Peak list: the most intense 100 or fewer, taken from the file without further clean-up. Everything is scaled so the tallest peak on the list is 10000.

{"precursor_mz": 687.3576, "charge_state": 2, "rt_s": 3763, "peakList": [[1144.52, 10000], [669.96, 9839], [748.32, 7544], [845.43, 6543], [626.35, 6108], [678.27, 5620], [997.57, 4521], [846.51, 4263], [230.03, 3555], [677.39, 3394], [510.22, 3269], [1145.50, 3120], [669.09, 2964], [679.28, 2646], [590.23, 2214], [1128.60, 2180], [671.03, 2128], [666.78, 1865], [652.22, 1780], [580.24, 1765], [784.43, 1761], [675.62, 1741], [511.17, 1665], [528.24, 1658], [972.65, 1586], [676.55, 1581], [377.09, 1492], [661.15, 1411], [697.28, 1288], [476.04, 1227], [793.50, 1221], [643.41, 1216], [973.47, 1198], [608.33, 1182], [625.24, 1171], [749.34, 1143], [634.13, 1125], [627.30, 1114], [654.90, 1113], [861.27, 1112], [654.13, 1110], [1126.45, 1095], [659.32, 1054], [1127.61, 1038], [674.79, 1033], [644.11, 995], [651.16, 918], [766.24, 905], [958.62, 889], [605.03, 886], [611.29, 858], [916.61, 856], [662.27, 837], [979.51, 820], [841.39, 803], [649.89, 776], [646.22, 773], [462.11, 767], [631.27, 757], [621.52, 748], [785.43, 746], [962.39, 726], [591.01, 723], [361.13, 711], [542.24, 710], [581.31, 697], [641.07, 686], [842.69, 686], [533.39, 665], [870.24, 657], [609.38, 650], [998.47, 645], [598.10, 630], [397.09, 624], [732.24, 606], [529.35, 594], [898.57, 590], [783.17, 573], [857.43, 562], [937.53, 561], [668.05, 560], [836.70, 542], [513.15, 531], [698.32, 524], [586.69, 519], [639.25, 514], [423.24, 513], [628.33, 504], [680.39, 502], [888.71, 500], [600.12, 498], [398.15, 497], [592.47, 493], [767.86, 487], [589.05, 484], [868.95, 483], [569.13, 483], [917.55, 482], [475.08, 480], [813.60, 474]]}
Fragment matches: 230.03 (y2 +PN), 377.09 (y3 +M[Oxidation]), 590.23 (y6 +GGV), 677.39 (y7 +S), 748.32 (y8 +A), 861.27 (y9 +I), 962.39 (y10 +T), 626.35 (b7), 697.28 (b8 +A), 784.43 (b9 +S), 841.39 (b10 +G), 898.57 (b11 +G), 997.57 (b12 +V), 1144.52 (b13 +M[Oxidation]), 608.33 (b7-H2O), 979.51 (b12-H2O), 678.27 (parent-H2O²⁺), 627.30 (b7 13C), 698.32 (b8 13C), 749.34 (y8 13C), 785.43 (b9 13C), 998.47 (b12 13C), 1145.50 (b13 13C)
Peptide matches:
1. LLGGATIASGGVM[Oxidation]PN (prob. 0.99)
Modified residues: oxidation on M13
Precursor mass error: -1.0 ppm
Cleavages seen: 9 of 14
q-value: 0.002
Observed mass: 1372.701 Da
Order not fixed by the main ion series: L1-A5, P14-N15

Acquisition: Proteins were cut into peptides with trypsin. MS2 fragmentation method: CID. Fragments were measured at unit resolution, so match them within 0.5 m/z.